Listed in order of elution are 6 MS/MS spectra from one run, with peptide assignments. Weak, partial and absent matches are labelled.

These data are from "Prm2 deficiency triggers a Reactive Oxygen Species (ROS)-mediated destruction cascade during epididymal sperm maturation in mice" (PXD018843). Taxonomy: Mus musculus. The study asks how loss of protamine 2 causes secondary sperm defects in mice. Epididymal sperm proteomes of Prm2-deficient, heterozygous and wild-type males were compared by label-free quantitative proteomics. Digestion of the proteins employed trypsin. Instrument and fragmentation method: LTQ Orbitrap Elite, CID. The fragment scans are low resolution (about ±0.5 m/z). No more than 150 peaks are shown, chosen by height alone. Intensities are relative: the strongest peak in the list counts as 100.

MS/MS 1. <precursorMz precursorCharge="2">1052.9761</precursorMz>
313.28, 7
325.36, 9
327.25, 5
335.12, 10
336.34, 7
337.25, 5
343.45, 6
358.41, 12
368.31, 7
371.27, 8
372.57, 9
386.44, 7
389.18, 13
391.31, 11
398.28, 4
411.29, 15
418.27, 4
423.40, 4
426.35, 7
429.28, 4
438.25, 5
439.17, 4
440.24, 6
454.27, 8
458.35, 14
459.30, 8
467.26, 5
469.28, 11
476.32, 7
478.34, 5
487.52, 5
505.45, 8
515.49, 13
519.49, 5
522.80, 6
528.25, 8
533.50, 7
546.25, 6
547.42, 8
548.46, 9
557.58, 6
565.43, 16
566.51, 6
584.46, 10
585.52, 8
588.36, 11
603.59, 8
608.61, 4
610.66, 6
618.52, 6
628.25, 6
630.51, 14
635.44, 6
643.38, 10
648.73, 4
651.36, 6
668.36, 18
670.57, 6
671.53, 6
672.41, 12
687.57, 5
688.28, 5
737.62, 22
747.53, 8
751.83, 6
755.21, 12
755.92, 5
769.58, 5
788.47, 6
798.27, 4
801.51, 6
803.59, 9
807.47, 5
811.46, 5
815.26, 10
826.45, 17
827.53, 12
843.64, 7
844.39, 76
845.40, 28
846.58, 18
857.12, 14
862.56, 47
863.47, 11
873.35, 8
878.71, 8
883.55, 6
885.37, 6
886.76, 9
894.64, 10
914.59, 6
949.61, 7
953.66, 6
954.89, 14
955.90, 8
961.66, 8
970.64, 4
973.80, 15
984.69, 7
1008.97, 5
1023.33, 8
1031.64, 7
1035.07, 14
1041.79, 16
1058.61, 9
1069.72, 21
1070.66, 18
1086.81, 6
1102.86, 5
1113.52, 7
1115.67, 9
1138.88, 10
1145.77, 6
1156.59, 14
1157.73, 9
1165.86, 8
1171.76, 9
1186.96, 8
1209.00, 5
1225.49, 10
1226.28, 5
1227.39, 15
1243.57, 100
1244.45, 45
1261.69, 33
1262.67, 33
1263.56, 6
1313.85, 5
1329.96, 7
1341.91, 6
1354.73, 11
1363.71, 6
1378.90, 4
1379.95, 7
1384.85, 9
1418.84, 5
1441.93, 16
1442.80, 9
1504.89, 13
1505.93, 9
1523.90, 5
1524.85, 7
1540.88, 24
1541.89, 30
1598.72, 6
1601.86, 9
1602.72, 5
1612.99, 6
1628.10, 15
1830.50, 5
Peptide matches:
  GEGDQNSRPQSSPTVSEATSA, secure, 99%
Chemical formula: C82H133N27O38; Species: Mus musculus; Residues whose order the peaks leave open: G1-Q5, P9-Q10, P13-T14, E17-A21
Peak identities: 478.34 [y5]; 565.43 [y6]; 862.56 [y9]; 949.61 [y10]; 1261.69 [y13]; 1504.89 [y15]; 487.52 [b5]; 688.28 [b7]; 844.39 [b8]; 1069.72 [b10]; 1156.59 [b11]; 1243.57 [b12]; 1441.93 [b14]; 1540.88 [b15]; 547.42 [y6-H2O]; 747.53 [y8-H2O]; 1601.86 [y16-NH3]; 469.28 [b5-H2O]; 584.46 [b6-NH3]; 826.45 [b8-H2O]; 1523.90 [b15-NH3]; 566.51 [y6 isotope]; 845.40 [b8 isotope]; 863.47 [y9 isotope]; 1070.66 [b10 isotope]; 1157.73 [b11 isotope]; 1244.45 [b12 isotope]; 1442.80 [b14 isotope]; 1505.93 [y15 isotope]; 1602.72 [y16-NH3 isotope]

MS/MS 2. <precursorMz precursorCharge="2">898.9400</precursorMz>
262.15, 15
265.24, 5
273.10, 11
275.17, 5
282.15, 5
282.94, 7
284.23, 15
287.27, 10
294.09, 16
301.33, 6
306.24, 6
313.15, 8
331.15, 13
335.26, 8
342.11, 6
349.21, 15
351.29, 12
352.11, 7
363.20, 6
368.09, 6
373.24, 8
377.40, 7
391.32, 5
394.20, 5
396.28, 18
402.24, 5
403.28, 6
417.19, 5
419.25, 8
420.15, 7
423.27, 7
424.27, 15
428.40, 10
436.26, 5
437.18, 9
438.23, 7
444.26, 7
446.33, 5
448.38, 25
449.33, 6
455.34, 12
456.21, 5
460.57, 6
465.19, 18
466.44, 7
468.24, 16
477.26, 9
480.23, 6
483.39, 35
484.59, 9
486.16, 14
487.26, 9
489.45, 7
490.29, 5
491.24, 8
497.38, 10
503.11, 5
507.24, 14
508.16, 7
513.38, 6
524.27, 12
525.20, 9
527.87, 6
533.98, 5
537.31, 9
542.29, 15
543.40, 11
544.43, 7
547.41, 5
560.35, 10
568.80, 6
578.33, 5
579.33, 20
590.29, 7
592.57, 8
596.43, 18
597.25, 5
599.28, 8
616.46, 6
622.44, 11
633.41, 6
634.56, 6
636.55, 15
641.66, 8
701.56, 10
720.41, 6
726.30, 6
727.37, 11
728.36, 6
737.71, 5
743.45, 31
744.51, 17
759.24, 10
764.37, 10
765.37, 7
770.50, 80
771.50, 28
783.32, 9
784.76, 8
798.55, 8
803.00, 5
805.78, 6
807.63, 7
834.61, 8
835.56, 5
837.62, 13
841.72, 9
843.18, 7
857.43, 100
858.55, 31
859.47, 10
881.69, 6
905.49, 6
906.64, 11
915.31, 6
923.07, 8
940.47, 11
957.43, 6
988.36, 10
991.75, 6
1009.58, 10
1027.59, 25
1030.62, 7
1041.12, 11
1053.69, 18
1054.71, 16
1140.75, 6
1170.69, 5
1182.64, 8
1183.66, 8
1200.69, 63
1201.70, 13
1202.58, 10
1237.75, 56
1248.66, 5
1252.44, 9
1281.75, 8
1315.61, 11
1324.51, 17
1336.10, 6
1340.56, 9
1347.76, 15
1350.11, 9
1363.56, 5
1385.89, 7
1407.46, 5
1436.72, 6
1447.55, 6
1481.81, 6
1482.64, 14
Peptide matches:
  ATN[Deamidated]GQSPSPVSPGPASVSR, probable, 85%
  ATNGQ[Deamidated]SPSPVSPGPASVSR, outside chance, 15%
Positional isomers that this scan does not fully resolve.
Chemical formula: C74H121N23O29; Species: Mus musculus; Residues whose order the peaks leave open: A1-S6, P9-V10, P12-G13, P14-A15, S18-R19
Peak identities (first sequence): 262.15 [y2]; 448.38 [y4]; 616.46 [y6]; 770.50 [y8]; 857.43 [y9]; 1053.69 [y11]; 1140.75 [y12]; 1237.75 [y13]; 560.35 [b6]; 940.47 [b10]; 1027.59 [b11]; 1436.72 [b16]; 455.34 [b5-H2O]; 542.29 [b6-H2O]; 726.30 [b8-H2O]; 727.37 [b8-NH3]; 1009.58 [b11-H2O]; 449.33 [y4 isotope]; 728.36 [b8-NH3 isotope]; 771.50 [y8 isotope]; 858.55 [y9 isotope]

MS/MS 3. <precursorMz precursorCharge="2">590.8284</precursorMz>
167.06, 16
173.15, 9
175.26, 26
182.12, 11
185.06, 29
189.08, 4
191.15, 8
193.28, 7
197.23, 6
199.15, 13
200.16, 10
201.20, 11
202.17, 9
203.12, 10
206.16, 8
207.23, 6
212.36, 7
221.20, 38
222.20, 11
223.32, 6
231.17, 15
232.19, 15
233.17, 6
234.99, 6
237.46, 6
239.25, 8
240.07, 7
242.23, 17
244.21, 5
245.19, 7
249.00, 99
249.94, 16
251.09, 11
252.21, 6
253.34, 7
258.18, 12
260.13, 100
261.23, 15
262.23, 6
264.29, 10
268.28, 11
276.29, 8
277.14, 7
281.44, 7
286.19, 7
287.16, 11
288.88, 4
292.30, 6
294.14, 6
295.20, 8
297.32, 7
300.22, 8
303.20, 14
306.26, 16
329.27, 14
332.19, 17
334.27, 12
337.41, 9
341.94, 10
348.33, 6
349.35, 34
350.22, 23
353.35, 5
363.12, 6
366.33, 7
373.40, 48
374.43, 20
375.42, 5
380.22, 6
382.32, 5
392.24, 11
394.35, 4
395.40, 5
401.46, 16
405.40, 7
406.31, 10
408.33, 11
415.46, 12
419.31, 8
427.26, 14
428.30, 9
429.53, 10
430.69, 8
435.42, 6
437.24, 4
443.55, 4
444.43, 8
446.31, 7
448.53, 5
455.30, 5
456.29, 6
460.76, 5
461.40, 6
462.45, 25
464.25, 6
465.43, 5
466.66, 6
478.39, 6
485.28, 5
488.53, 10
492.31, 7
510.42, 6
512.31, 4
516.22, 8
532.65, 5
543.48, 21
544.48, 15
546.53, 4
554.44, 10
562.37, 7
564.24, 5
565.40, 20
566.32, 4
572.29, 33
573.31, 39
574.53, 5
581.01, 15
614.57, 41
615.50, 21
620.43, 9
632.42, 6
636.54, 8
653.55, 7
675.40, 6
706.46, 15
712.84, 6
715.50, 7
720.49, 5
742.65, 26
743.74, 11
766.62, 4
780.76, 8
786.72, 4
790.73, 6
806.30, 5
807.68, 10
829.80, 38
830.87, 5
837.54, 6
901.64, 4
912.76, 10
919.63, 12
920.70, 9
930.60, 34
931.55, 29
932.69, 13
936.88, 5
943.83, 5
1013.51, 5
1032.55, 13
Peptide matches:
  M[Oxidation]TTSQAGLILK isolated at M+2, secure, 99%
Chemical formula: C50H91N13O17S; Species: Mus musculus; Residues whose order the peaks leave open: M1-T2, G7-L8
Peak identities: 260.13 [y2]; 373.40 [y3]; 543.48 [y5]; 614.57 [y6]; 742.65 [y7]; 829.80 [y8]; 415.46 [y8++]; 930.60 [y9]; 249.00 [b2]; 437.24 [b4]; 565.40 [b5]; 919.63 [b9]; 1032.55 [b10]; 242.23 [y2-H2O]; 231.17 [b2-H2O]; 332.19 [b3-H2O]; 419.31 [b4-H2O]; 675.40 [b7-H2O]; 901.64 [b9-H2O]; 221.20 [a2]; 581.01 [parent-H2O++]; 566.32 [b5 isotope]; 615.50 [y6 isotope]; 743.74 [y7 isotope]; 830.87 [y8 isotope]; 920.70 [b9 isotope]

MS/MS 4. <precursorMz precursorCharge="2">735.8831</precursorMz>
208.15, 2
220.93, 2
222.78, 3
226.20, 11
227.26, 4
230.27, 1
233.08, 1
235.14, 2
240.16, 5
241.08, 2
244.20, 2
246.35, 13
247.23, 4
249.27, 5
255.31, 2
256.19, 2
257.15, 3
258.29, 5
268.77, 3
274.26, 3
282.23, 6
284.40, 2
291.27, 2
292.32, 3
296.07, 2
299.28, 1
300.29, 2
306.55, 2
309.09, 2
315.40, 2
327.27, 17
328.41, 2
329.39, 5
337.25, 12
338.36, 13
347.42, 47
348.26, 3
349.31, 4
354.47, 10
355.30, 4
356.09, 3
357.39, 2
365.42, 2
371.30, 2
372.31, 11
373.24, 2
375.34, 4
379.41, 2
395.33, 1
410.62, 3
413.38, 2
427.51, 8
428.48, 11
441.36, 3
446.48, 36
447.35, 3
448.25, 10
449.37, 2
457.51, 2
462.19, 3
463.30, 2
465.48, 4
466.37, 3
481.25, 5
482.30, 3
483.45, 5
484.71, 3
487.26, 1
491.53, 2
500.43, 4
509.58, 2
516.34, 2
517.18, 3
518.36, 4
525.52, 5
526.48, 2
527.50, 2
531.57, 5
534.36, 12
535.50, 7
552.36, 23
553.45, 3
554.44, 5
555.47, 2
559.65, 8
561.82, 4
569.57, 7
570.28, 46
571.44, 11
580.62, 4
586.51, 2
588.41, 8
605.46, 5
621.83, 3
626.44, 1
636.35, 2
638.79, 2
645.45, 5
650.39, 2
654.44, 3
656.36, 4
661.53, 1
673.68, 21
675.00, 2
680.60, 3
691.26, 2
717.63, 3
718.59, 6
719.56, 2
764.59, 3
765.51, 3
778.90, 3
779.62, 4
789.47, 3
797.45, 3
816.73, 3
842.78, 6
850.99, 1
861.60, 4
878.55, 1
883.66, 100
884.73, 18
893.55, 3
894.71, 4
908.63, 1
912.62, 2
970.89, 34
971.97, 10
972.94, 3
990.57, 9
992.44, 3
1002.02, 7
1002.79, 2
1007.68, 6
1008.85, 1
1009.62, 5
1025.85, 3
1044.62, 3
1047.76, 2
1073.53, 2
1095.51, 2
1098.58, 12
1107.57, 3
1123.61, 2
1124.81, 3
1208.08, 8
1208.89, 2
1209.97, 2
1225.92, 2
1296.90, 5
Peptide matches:
  ENQ[Deamidated]QSPINIVTAR, favoured, 65%
  EN[Deamidated]QQSPINIVTAR, outside chance, 20%
  ENQQ[Deamidated]SPINIVTAR, outside chance, 5%
  ENQQSPINIVTAR isolated at M+1, outside chance, 5%
Peak identities (first sequence): 246.35 [y2]; 347.42 [y3]; 446.48 [y4]; 559.65 [y5]; 673.68 [y6]; 337.25 [y6++]; 883.66 [y8]; 970.89 [y9]; 1098.58 [y10]; 244.20 [b2]; 588.41 [b5]; 1124.81 [b10]; 1296.90 [b12]; 329.39 [y3-H2O]; 428.48 [y4-H2O]; 226.20 [b2-H2O]; 483.45 [b4-H2O]; 570.28 [b5-H2O]; 1007.68 [b9-H2O]; 447.35 [y4 isotope]; 884.73 [y8 isotope]; 971.97 [y9 isotope]; 1008.85 [b9-H2O isotope]

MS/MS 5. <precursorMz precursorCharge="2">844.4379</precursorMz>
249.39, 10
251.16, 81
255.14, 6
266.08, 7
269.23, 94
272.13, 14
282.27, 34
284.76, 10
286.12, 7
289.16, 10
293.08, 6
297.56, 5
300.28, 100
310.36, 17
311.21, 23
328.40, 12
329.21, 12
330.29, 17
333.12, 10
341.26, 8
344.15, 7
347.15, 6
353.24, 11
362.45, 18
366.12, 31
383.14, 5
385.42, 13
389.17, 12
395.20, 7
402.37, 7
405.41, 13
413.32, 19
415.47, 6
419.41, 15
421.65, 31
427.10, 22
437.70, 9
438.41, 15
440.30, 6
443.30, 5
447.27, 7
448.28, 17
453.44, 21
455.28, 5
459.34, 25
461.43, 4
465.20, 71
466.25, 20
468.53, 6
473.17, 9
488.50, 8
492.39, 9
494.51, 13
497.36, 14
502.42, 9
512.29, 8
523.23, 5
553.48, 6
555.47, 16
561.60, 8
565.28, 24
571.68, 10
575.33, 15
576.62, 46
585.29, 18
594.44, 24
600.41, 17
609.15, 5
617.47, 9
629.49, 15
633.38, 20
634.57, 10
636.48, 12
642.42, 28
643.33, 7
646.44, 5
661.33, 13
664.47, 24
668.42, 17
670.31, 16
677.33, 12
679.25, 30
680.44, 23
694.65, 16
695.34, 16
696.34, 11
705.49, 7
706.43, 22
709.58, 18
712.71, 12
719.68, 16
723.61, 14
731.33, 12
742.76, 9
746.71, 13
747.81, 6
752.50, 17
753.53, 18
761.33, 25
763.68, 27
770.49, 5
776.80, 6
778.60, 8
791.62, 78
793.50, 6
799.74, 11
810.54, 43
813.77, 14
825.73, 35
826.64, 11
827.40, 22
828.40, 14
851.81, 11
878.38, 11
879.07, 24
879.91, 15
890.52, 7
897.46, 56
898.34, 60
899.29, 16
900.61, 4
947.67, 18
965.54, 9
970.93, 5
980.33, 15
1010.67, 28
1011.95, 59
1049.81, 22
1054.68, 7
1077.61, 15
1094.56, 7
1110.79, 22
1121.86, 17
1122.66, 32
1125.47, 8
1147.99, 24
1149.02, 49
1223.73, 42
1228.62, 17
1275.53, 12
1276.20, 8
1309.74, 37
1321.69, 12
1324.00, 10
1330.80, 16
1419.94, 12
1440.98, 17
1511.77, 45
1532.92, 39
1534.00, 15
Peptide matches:
  GELIQHISSEEPVLH, secure, 99%
Chemical formula: C74H118N20O25; Species: Mus musculus; Residues whose order the peaks leave open: G1-L3, Q5-H6, P12-V13
Peak identities: 269.23 [y2]; 465.20 [y4]; 594.44 [y5]; 723.61 [y6]; 810.54 [y7]; 897.46 [y8]; 1010.67 [y9]; 300.28 [b3]; 413.32 [b4]; 791.62 [b7]; 965.54 [b9]; 1094.56 [b10]; 1223.73 [b11]; 1532.92 [b14]; 251.16 [y2-H2O]; 705.49 [y6-H2O]; 282.27 [b3-H2O]; 395.20 [b4-H2O]; 947.67 [b9-H2O]; 1077.61 [b10-NH3]; 385.42 [a4]; 466.25 [y4 isotope]; 1534.00 [b14 isotope]

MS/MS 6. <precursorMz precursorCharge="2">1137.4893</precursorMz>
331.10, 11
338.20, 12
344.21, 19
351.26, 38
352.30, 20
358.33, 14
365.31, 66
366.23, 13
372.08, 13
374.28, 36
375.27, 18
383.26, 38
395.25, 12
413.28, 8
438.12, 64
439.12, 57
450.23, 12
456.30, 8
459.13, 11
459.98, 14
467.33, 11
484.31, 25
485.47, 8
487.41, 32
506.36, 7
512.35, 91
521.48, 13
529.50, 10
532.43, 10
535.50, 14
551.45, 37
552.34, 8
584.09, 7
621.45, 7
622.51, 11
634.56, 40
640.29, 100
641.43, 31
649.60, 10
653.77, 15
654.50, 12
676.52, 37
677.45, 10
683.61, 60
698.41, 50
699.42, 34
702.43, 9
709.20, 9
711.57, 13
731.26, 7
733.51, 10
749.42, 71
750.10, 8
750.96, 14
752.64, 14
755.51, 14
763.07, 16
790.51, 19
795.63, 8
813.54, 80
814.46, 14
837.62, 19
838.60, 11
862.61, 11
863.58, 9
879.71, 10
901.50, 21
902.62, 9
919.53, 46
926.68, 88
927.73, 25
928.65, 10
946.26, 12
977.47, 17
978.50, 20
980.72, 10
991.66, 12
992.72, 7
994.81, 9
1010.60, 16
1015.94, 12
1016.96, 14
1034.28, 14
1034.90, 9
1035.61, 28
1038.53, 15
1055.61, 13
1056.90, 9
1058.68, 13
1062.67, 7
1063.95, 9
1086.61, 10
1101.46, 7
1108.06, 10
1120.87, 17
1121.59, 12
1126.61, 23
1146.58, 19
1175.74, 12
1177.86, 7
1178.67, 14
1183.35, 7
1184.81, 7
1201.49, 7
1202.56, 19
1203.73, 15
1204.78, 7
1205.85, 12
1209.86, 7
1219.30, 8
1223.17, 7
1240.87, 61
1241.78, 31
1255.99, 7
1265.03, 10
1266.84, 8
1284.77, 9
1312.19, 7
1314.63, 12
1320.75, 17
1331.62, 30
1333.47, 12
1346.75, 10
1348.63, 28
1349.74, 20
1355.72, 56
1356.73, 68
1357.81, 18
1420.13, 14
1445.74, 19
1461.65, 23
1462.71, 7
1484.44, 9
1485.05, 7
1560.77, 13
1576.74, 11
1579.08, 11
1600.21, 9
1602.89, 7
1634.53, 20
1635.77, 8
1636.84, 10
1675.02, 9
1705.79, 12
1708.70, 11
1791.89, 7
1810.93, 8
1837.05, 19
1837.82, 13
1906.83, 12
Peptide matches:
  RPEEQC[Trioxidation]QDNAELDFISGM[Oxidation]K, probable, 85%
Chemical formula: C91H144N26O38S2; Species: Mus musculus; Residues whose order the peaks leave open: R1-E3, C6-Q7, G17-K19
Peak identities: 351.26 [y3]; 438.12 [y4]; 551.45 [y5]; 698.41 [y6]; 813.54 [y7]; 926.68 [y8]; 1055.61 [y9]; 1126.61 [y10]; 1240.87 [y11]; 1355.72 [y12]; 383.26 [b3]; 512.35 [b4]; 640.29 [b5]; 919.53 [b7]; 1348.63 [b11]; 1461.65 [b12]; 1576.74 [b13]; 1837.05 [b15]; 1038.53 [y9-NH3]; 365.31 [b3-H2O]; 622.51 [b5-H2O]; 901.50 [b7-H2O]; 1201.49 [b10-H2O]; 1202.56 [b10-NH3]; 1331.62 [b11-NH3]; 1705.79 [b14-H2O]; 1906.83 [b16-NH3]; 484.31 [a4]; 552.34 [y5 isotope]; 641.43 [b5 isotope]; 814.46 [y7 isotope]; 902.62 [b7-H2O isotope]; 927.73 [y8 isotope]; 1203.73 [b10-NH3 isotope]; 1241.78 [y11 isotope]; 1349.74 [b11 isotope]; 1462.71 [b12 isotope]